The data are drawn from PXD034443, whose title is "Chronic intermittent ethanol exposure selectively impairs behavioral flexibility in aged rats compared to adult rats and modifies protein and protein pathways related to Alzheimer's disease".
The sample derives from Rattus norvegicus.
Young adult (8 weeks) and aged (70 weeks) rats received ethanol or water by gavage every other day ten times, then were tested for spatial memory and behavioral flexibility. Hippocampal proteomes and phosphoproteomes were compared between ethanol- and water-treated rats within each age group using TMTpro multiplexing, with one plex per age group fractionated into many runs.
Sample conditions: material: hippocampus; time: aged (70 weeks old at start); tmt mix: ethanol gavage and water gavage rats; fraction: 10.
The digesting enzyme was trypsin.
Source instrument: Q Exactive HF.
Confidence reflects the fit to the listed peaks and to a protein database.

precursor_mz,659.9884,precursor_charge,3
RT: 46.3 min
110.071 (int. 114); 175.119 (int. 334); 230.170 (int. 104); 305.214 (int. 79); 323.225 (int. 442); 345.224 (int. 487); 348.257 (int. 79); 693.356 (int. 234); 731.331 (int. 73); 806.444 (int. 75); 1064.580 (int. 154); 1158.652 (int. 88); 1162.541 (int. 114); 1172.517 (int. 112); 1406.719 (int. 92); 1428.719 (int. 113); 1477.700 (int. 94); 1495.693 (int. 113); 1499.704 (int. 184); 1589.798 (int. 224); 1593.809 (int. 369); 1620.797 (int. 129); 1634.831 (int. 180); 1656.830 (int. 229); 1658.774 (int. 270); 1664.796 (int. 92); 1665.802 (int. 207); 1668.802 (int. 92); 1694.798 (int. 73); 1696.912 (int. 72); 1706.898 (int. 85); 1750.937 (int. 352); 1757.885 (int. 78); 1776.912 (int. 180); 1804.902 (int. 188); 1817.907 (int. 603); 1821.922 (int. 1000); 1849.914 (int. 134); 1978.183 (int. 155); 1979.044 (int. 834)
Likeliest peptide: (tmtpro)-AMEGIPTQDSQPEDR (very likely, 90%)
Elemental formula: C75[13C]7H133N21[15N]2O31S
Error: -0.0 ppm
Intensity explained: 11%
Backbone bonds with an ion: 4 of 14
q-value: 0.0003
Organism: Rattus norvegicus
Stretches of unproven order: A1-G4, P6-D9, S10-D14
Peak annotations:
y1	175.119
y6	731.331
y10	1172.517
b4	693.356
b5	806.444
a1	348.257
whole tag	305.214